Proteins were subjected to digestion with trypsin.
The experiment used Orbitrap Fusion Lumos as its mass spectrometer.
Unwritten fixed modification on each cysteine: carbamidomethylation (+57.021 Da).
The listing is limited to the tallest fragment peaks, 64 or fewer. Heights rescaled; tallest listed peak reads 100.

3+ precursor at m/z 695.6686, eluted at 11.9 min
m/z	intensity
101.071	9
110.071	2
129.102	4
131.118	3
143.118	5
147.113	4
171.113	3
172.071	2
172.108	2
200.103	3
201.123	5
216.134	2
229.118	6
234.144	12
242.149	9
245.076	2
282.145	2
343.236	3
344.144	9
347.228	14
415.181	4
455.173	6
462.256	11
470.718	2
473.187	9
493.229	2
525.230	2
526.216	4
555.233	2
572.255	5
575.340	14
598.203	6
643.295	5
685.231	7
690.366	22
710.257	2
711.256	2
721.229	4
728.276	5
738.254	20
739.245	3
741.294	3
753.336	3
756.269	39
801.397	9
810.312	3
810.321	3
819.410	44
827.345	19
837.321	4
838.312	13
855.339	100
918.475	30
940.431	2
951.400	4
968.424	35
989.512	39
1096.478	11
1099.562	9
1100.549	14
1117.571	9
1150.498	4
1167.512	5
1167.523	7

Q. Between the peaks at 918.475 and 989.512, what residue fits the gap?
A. Subtraction gives 71.037, which matches the residue mass of alanine (A) (71.037).

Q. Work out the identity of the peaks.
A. 147.113 = y1 +K | 234.144 = y2 +S | 347.228 = y3 +L | 462.256 = y4 +D | 575.340 = y5 +L | 690.366 = y6 +D | 819.410 = y7 +E | 918.475 = y8 +V | 989.512 = y9 +A | 1117.571 = y10 +Q | 172.071 = b2 +NG | 598.203 = b5 +ECH | 685.231 = b6 +S | 756.269 = b7 +A | 855.339 = b8 +V | 968.424 = b9 +I | 1096.478 = b10 +Q | 1167.523 = b11 +A | 129.102 = y1-H2O | 216.134 = y2-H2O | 801.397 = y7-H2O | 1099.562 = y10-H2O | 1100.549 = y10-NH3 | 738.254 = b7-H2O | 739.245 = b7-NH3 | 838.312 = b8-NH3 | 951.400 = b9-NH3 | 1150.498 = b11-NH3 | 728.276 = a7 | 827.345 = a8 | 940.431 = a9 | 143.118 = internal AV-CO | 171.113 = internal AV | 172.108 = internal QA-CO | 200.103 = internal QA | 201.123 = internal LS | 229.118 = internal VE | 242.149 = internal IQ | 245.076 = internal ED | 344.144 = internal VED | 415.181 = internal AVED | 473.187 = internal EDLD | 101.071 = immonium Q | 110.071 = immonium H

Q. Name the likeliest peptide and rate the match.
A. NGECHSAVIQAVEDLDLSK, probability 0.99

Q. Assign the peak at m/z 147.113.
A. m/z 147.113 is y1: the last residue (K), charge 1+.